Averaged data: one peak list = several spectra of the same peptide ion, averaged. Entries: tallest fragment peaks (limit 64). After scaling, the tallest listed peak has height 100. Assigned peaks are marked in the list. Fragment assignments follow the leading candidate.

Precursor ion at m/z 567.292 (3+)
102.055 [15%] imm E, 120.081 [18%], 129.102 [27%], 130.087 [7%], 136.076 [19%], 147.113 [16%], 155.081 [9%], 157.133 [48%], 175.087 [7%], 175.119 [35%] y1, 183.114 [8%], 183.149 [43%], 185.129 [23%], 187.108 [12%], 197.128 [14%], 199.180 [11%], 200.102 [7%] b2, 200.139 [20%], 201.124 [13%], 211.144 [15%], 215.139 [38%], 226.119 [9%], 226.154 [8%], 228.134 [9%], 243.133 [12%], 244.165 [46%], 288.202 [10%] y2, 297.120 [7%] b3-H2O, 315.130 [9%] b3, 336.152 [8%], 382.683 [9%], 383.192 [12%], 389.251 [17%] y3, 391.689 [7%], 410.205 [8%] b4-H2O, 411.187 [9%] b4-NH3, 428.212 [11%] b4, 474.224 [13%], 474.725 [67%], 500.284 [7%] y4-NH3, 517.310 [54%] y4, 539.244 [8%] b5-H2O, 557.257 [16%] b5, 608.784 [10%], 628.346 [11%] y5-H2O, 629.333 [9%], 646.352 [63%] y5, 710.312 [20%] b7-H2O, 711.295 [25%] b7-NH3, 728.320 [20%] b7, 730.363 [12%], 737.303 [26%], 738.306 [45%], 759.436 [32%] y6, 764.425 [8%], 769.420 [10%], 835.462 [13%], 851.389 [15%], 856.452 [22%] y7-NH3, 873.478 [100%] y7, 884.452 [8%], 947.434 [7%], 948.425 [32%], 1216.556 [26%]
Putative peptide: QADLENGVNLEQTIR, confident
Mods: none
Calculated monoisotopic mass: 1698.8537 Da
Intensity explained: 40%
Bond coverage: 12 of 14
Taxon: Escherichia coli
Residues the ladder does not order: Q1-A2, N6-G7

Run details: Source organism: Escherichia coli. Fragmentation was done with HCD.